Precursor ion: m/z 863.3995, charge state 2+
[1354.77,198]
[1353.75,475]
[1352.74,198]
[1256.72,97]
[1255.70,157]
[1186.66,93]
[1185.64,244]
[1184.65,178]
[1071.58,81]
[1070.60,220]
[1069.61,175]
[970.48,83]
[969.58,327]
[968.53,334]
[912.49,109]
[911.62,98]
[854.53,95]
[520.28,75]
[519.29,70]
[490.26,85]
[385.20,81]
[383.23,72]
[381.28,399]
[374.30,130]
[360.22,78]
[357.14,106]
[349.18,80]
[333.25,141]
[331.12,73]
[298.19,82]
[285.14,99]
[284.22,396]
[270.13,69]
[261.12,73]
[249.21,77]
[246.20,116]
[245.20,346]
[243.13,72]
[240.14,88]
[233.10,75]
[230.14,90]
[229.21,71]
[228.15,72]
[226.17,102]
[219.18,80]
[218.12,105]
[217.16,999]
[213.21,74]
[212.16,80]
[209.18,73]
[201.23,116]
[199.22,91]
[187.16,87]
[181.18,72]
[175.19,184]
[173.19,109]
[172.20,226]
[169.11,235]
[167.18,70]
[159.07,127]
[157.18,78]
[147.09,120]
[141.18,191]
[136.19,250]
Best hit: MLEPADTGGSTFWGTR
Probability correct: 99%
Modifications: none; Chemical formula: C75H112N20O25S; Calculated monoisotopic mass: 1724.7828 Da; Mass error: +0.9 ppm; Neutral mass: 1724.784 Da; Order taken from the database: M1-L2, G9-F12, G14-T15
Fragment ions: 175.19 (y1), 333.25 (y3), 519.29 (y4), 911.62 (y8), 968.53 (y9), 1069.61 (y10), 1184.65 (y11), 1255.70 (y12), 1352.74 (y13), 245.20 (b2), 374.30 (b3), 157.18 (y1-H2O), 228.15 (b2-NH3), 217.16 (a2), 159.07 (imm W), 1256.72 (y12 iso1)

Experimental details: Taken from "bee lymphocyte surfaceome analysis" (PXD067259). Sampled organism(s): Apis mellifera. Proteins were proteolysed with trypsin. Instrument: Orbitrap Exploris 240, HCD. Fragment tolerance: 0.5 m/z.